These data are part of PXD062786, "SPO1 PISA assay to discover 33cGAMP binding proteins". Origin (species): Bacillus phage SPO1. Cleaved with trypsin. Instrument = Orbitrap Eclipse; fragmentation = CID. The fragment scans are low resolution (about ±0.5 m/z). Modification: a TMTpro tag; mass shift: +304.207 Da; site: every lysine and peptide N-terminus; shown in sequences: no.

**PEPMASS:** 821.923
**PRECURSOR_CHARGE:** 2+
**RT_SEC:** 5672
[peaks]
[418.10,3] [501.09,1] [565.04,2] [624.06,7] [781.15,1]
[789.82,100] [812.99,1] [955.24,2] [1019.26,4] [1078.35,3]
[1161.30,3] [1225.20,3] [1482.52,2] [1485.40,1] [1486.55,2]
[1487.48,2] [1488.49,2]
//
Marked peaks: b1 418.10, b2 565.04, y5 624.06, b6 1019.26, y9 1078.35, y10 1225.20
Possible peptides:
* IM(ox)PLEDANTYR	60%
Neutral mass: 1641.831 Da